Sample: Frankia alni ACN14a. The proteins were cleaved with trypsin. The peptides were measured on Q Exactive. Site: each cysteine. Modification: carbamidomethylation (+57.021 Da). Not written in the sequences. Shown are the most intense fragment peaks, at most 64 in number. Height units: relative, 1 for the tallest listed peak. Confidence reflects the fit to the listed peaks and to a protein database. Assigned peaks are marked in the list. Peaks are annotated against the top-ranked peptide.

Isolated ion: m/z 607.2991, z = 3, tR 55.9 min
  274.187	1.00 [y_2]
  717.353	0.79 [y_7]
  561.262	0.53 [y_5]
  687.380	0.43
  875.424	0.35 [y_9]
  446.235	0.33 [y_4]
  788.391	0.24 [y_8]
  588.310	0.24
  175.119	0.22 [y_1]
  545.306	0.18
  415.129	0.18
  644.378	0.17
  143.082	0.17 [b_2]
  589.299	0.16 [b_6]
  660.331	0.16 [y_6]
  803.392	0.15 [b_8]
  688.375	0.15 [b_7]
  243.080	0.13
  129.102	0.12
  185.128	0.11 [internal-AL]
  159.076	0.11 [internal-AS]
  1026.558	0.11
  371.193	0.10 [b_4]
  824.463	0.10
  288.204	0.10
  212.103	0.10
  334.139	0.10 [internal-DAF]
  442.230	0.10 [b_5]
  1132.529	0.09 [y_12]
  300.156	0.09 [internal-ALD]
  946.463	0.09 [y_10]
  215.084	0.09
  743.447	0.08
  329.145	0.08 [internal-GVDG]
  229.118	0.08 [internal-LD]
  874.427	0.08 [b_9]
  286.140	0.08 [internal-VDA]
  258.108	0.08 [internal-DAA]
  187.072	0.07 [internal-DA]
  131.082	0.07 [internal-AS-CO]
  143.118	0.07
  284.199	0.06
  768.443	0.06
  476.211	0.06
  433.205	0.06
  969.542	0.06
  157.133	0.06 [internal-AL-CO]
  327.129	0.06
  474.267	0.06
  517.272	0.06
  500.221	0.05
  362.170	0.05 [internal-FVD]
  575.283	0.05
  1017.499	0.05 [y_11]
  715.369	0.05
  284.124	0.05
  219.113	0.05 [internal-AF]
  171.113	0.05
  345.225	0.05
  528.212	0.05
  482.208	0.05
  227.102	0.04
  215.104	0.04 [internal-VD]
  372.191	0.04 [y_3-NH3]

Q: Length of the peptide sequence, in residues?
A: The peptide is 19 residues long.

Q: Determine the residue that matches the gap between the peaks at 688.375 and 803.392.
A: The peaks are 115.017 apart, matching aspartate (D) with residue mass 115.027.

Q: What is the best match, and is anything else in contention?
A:
- AALDAFVDAASAGVDGDVR, 0.99

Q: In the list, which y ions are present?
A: y1, y2, y4, y5, y6, y7, y8, y9, y10, y11 and y12.

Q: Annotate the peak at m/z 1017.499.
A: The ion at m/z 1017.499 is y_11, corresponding to the last 11 residues (AASAGVDGDVR), charge 1+.